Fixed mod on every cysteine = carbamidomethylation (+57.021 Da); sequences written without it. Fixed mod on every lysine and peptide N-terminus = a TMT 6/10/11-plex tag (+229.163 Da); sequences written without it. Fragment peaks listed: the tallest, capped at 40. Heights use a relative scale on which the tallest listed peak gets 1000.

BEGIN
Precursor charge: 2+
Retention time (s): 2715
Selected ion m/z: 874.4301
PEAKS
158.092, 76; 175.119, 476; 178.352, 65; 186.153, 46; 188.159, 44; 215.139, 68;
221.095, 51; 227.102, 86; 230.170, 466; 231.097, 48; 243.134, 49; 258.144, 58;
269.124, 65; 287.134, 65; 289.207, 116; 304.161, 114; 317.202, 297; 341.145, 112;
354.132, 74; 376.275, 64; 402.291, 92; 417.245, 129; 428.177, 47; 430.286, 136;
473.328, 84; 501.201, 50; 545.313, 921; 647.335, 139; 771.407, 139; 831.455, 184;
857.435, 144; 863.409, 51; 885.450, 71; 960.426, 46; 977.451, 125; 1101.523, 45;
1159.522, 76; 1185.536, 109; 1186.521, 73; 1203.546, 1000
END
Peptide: SLDPENSETELER (99%)
Chemical formula: C69[13C]4H119N18[15N]O30
Intensity explained: 84%
Order not fixed by the main ion series: P4-E5, S7-E8, T9-E10
Labelled peaks: 158.09 y1-17, 175.12 y1, 215.14 int EL-28, 227.10 int PE, 230.17 intact tag, 231.10 int ET, 243.13 int EL, 287.13 y2-17, 289.21 a1, 304.16 y2, 317.20 b1, 341.15 int PEN, 402.29 a2, 417.25 y3, 428.18 int PENS, 430.29 b2, 545.31 b3, 647.34 y5, 771.41 b5, 863.41 y7, 885.45 b6, 960.43 y8-17, 977.45 y8, 1101.52 b8, 1185.54 b9-17, 1186.52 y10-17, 1203.55 y10

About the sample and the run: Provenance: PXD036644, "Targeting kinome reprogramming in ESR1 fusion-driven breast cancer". Organisms in this study: Homo sapiens and Mus musculus. Sample conditions: material: patient-derived xenograft tumor; clinical group: ER-positive breast cancer; fraction: 04. Enzyme used for proteolysis: trypsin. MS instrument: LTQ Orbitrap | fragmentation: HCD.